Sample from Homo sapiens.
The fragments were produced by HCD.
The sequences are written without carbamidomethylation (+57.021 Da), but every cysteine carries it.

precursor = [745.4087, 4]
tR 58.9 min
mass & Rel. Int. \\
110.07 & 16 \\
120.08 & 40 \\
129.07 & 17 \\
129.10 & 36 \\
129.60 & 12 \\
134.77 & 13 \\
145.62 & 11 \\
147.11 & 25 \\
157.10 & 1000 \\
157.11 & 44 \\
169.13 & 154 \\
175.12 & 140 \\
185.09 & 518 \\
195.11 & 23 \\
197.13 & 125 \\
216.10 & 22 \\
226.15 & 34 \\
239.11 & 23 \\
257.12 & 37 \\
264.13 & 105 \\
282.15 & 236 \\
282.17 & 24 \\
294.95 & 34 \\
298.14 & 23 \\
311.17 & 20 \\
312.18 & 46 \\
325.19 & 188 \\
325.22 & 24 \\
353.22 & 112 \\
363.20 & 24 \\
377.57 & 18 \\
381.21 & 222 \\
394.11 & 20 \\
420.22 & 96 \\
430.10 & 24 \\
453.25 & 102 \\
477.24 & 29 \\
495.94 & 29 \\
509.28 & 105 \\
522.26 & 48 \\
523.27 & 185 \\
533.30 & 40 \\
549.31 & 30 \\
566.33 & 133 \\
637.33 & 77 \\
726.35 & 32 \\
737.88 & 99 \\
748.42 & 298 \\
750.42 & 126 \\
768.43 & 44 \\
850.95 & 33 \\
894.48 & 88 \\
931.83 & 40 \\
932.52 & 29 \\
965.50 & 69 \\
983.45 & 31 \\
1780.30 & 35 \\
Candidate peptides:
1. SPPVQQISQLLSLLHQGQFQ[+0.9840]PKPNHR (unlikely, 30%)
2. SPPVQQISQLLSLLHQ[+0.9840]GQFQPKPNHR (unlikely, 25%)
3. SPPVQQISQLLSLLHQGQ[+0.9840]FQPKPNHR (unlikely, 20%)
4. SPPVQQISQLLSLLHQGQFQPKPNHR via the M+1 peak (unlikely, 15%)
Source protein: Protocadherin-12 (PCDH12, Q9NPG4)
Peaks accounted for for the first candidate: a2 at 157.10, b2 at 185.09, y6 at 748.42, b3 at 282.15, b4 at 381.21, PVQ internal at 325.19, y4 at 523.27, PV-28 internal at 169.13, y1 at 175.12, PVQQI internal at 566.33, b7 at 750.42, PV internal at 197.13, a4 at 353.22, b3-18 at 264.13, b5 at 509.28, PVQQ internal at 453.25, y12^2 at 737.88, y15^2 at 894.48, b6 at 637.33, b9 at 965.50, y2 at 312.18, y1-18 at 157.11, immonium F at 120.08, QQ internal at 257.12, PK internal at 226.15, y14^2 at 850.95, b4-18 at 363.20, PP internal at 195.11, SQ internal at 216.10, immonium H at 110.07